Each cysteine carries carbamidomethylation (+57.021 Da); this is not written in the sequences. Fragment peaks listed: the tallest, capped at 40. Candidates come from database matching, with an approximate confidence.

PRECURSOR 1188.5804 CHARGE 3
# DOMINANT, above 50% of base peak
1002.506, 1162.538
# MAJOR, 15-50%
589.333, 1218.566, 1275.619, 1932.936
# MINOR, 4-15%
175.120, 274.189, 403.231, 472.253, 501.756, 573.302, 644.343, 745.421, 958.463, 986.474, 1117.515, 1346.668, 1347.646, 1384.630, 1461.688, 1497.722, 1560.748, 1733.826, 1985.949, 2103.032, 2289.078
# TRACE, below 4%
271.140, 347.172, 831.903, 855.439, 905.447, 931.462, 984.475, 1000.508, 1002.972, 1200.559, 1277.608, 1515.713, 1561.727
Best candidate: RLSDTPANMMTPSIFAQAAVDALCPCGVSVEVR
Chance of being right: 99%
Mods: only the fixed ones | Theoretical neutral mass: 3562.7041 Da | Backbone bonds with an ion: 23 of 32 | Organism: Drosophila melanogaster | Measured neutral mass: 3562.719 Da | Order not fixed by the main ion series: R1-D4, P6-N8, P12-I14, G27-V28, S29-V30
Peak identities: y9 at 1002.506 | y10 at 1162.538 | b11 at 1218.566 | b18 at 1932.936 | y5 at 589.333 | y11 at 1275.619 | b10 at 1117.515 | y13 at 1461.688 | y3 at 403.231 | y2 at 274.189 | b9 at 986.474 | b22 at 2289.078 | b5 at 573.302 | b19-H2O at 1985.949 | y12 at 1346.668 | b16 at 1733.826 | y1 at 175.120 | y7 at 745.421 | int(PSIFAQ) at 644.343 | y9(2+) at 501.756 | b13-H2O at 1384.630 | b18-NH3(2+) at 958.463 | b14-H2O at 1497.722 | b4 at 472.253 | b20 at 2103.032 | y14 at 1560.748 | b8 at 855.439 | b11-H2O at 1200.559 | int(AQA) at 271.140 | b17(2+) at 931.462 | int(FAQ) at 347.172 | b15(2+) at 831.903 | y8 at 905.447 | b14 at 1515.713

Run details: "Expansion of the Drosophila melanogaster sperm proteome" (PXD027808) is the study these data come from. Biological source: Drosophila melanogaster. Conditions of this sample: strain: w1118; material: sperm from seminal vesicles; time: 7 days old; medium: cornmeal medium. The proteins had been digested by trypsin. Mass spectrometer: Q Exactive.